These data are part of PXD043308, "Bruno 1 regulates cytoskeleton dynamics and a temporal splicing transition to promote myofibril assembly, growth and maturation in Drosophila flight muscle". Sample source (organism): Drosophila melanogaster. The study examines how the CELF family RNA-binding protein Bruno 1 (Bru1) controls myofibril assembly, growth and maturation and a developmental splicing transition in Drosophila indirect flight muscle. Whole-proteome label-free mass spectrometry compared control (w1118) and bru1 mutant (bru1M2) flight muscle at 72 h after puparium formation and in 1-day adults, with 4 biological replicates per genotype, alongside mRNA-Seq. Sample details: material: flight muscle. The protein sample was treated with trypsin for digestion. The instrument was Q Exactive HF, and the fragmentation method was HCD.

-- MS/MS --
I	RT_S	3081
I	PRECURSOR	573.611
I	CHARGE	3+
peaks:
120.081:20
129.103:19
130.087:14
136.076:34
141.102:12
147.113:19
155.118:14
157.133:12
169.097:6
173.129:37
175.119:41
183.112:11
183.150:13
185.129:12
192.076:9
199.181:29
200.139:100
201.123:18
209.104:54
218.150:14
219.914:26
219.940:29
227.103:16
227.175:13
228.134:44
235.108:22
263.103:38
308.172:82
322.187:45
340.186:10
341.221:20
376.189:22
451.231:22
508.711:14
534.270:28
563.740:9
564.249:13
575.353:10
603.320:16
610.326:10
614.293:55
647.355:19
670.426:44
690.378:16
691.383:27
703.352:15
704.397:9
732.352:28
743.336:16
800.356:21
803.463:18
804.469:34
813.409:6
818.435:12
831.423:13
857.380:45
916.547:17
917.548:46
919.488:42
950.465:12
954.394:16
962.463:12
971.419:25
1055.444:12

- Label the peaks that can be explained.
  175.119 = y1 +R, 322.187 = y2 +F, 451.231 = y3 +E, 614.293 = y4 +Y, 743.336 = y5 +E, 800.356 = y6 +G, 857.380 = y7 +G, 971.419 = y8 +N, 209.104 = b2 +AH, 308.172 = b3 +V, 534.270 = b5 +PE, 647.355 = b6 +L, 954.394 = y8-NH3, 1055.444 = y9-NH3, 340.186 = internal PEL, 120.081 = immonium F, 136.076 = immonium Y

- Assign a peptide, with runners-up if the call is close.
  AHVPELTNGGEYEFR (very strong)
Apparently also in the isolation window: NIILSGVNSVK (2+), giving 147.113 = y1, 228.134 = b2, 341.221 = b3, 690.378 = y7, 803.463 = y8, 916.547 = y9